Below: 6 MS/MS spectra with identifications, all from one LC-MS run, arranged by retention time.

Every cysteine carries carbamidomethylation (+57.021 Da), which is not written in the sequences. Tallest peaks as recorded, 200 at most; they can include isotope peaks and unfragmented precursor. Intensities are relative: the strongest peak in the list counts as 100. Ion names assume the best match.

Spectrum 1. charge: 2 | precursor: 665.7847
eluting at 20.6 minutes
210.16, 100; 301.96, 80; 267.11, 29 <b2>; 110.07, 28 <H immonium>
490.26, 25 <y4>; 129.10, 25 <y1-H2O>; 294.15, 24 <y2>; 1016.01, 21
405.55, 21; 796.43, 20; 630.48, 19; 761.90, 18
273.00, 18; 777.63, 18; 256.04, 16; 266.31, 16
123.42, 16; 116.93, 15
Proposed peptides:
1) HETQDDDPVM(+15.99)K [0.90]
Chemical formula: C53H83N15O23S
Error: +3.1 ppm
Cleavages seen: 3 of 10
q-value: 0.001

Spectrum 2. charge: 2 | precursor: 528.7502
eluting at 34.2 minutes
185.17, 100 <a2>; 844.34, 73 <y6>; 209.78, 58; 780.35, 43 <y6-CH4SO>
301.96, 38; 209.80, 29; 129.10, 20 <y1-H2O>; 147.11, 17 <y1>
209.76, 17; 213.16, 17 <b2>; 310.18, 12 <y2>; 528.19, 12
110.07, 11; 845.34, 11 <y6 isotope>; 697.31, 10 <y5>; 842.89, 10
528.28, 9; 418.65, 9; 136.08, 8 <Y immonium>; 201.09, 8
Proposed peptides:
1) VIM(+15.99)EEEYK [0.99]
Chemical formula: C46H73N9O17S
Error: +1.3 ppm
Cleavages seen: 4 of 7
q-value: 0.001

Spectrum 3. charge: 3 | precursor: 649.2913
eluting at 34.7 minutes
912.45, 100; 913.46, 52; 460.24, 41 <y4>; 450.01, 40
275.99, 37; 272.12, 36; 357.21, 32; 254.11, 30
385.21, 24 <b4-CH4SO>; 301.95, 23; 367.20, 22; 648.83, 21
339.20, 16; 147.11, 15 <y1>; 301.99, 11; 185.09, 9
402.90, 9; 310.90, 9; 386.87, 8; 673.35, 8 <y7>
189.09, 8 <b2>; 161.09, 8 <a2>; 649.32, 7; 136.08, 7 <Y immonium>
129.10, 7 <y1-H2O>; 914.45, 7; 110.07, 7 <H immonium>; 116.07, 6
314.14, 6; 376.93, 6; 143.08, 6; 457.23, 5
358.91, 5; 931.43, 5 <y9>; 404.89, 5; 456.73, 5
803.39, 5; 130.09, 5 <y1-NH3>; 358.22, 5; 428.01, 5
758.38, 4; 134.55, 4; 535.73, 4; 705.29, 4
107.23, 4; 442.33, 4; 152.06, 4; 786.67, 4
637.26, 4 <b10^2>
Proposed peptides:
1) STLM(+15.99)HHYEEEGGVPSEK [0.90]
Chemical formula: C82H124N22O31S
Error: -0.1 ppm
Cleavages seen: 5 of 16
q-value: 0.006

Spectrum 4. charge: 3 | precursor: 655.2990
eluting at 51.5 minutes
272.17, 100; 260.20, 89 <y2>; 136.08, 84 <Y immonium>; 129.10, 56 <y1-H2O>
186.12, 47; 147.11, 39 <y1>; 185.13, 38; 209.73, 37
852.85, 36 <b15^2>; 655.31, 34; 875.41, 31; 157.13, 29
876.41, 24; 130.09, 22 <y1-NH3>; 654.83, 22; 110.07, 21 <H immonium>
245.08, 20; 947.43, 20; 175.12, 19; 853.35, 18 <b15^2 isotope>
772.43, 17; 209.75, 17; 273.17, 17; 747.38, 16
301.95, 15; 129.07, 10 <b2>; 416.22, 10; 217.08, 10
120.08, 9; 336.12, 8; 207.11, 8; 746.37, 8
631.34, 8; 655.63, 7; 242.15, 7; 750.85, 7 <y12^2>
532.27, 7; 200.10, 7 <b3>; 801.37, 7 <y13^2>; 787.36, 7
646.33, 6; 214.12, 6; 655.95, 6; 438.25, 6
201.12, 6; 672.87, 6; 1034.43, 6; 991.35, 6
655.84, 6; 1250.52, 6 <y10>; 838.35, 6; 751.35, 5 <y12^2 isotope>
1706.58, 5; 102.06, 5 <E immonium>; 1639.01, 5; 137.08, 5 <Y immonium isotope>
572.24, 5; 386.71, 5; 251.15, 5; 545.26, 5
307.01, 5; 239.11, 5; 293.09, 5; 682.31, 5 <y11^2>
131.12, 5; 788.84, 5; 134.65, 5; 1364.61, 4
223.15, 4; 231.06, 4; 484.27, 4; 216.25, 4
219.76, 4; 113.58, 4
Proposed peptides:
1) AGAYTHLMNDEDRDDLK [0.99]
Chemical formula: C81H126N24O31S
Error: +0.5 ppm
Cleavages seen: 8 of 16
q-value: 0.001

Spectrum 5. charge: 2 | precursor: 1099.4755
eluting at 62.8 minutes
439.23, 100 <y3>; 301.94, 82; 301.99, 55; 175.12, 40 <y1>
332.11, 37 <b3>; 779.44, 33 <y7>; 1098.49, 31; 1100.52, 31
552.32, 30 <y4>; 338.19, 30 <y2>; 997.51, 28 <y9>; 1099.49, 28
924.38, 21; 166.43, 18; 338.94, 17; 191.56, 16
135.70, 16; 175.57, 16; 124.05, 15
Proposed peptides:
1) SDEYSQDM(+15.99)TQAM(+15.99)GAVLTYR [0.90]
Chemical formula: C90H140N24O36S2
Error: +2.8 ppm
Cleavages seen: 7 of 18
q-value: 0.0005

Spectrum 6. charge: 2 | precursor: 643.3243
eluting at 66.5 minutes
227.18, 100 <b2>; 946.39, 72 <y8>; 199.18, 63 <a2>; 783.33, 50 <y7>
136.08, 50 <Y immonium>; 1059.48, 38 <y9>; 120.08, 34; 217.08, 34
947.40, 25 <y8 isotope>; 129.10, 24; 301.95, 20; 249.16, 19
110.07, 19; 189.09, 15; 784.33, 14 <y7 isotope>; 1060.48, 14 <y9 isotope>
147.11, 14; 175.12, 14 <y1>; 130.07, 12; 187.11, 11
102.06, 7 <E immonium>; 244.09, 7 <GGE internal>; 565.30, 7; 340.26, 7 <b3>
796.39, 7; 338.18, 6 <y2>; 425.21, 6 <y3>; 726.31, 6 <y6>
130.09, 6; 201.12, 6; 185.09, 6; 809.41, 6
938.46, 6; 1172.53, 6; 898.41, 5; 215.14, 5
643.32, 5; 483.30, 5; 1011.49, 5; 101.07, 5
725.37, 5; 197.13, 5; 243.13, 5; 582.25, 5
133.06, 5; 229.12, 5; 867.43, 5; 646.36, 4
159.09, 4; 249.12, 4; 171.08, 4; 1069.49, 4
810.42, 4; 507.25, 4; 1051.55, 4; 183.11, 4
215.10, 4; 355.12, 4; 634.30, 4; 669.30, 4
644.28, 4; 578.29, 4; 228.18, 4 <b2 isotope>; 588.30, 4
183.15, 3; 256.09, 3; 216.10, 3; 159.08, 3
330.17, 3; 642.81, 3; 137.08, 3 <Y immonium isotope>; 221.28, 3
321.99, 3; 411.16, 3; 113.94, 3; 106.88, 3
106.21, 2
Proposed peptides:
1) ILIYGGEDSYR [0.99]
Chemical formula: C58H88N14O19
Error: -0.8 ppm
Cleavages seen: 7 of 10
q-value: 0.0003

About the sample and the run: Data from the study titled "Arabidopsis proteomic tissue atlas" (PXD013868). This one is from Arabidopsis thaliana. The sample: strain: Columbia-0; genotype: wild type. Enzyme: trypsin. The peptide ions were fragmented by HCD; the mass spectrometer was Q Exactive HF.